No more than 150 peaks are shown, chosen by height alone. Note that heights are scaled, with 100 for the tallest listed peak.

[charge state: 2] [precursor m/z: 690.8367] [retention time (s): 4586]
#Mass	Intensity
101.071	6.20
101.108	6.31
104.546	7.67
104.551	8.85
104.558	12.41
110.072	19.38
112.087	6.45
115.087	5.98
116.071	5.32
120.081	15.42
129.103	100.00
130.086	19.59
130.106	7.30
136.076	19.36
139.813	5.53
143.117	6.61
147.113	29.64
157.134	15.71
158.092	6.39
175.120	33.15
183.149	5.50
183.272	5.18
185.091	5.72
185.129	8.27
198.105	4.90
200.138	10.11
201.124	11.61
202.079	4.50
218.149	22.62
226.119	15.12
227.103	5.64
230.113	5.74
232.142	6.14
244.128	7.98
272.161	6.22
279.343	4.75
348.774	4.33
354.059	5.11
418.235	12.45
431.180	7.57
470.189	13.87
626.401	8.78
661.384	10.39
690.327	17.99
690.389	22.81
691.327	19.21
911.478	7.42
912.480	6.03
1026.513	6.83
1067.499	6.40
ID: (-17.03)-QDKDSYTQTIAK
How sure: probable
Modifications: cyclisation to pyroglutamate on the N-terminus
Formula: C59H93N15O23
Precursor error: +1.4 ppm
Explained intensity: 45%
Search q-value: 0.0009
Protein: TonB-dependent receptor bfrD (L490_3605, A0ABR4RKP3)
Organism: Bordetella bronchiseptica
Measured neutral mass: 1379.659 Da
Residues the ladder does not order: Q1-K3, S5-Y6, T7-I10
Ion assignments: y(1)-H2O = 129.103; y(1) = 147.113; y(2) = 218.149; y(1)-NH3 = 130.086; imm(Y) = 136.076; b(4) = 470.189; y(2)-NH3 = 201.124; y(6) = 661.384; y(2)-H2O = 200.138; y(8) = 911.478; y(1)-H2O M+1 = 130.106; y(9) = 1026.513; imm(K) = 101.108; imm(Q) = 101.071; y(8) M+1 = 912.480

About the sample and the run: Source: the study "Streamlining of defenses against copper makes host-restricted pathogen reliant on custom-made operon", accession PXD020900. The analysed material came from Bordetella bronchiseptica. Sample details: material: cells; medium: Stainer-Scholte medium. Peptides were produced with trypsin as the protease. Mass spectrometer: Q Exactive.